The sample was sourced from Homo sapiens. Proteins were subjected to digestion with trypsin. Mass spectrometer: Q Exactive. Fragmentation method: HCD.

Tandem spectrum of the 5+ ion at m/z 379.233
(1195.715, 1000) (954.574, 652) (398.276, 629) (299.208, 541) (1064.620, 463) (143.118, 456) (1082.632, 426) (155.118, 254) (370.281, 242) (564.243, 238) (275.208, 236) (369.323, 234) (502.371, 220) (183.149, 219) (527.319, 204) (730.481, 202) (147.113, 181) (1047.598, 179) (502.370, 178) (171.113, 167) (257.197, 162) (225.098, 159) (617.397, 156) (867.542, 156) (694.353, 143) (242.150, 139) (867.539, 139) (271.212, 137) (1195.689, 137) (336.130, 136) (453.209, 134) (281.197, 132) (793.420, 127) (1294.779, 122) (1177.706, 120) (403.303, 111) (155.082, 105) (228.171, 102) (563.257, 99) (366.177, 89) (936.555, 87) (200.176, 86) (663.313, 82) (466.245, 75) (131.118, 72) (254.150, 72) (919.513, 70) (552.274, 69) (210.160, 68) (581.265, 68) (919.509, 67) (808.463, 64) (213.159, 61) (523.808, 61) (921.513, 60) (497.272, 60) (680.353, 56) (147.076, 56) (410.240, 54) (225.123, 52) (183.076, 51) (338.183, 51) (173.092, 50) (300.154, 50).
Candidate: KVAVEAVIQSHLDVKKK [0.99]
PTMs: none
Calculated monoisotopic mass: 1891.1255 Da
Matched intensity: 70%
Organism: Homo sapiens
Residues the ladder does not order: K1-V2
Marked peaks:
m/z 143.118: VA-CO internal
m/z 147.113: y1
m/z 171.113: VA internal
m/z 200.176: a2
m/z 210.160: b2-H2O
m/z 213.159: VI internal
m/z 225.098: SH internal
m/z 228.171: b2
m/z 242.150: IQ internal
m/z 257.197: y2-H2O
m/z 271.212: a3
m/z 275.208: y2
m/z 281.197: b3-H2O
m/z 299.208: b3
m/z 300.154: AVE internal
m/z 338.183: SHL internal
m/z 366.177: HLD internal
m/z 370.281: a4
m/z 398.276: b4
m/z 403.303: y3
m/z 453.209: SHLD internal
m/z 502.371: y4
m/z 527.319: b5
m/z 617.397: y5
m/z 730.481: y6
m/z 867.542: y7
m/z 936.555: y8-H2O
m/z 954.574: y8
m/z 1064.620: y9-H2O
m/z 1082.632: y9
m/z 1177.706: y10-H2O
m/z 1195.715: y10
m/z 1294.779: y11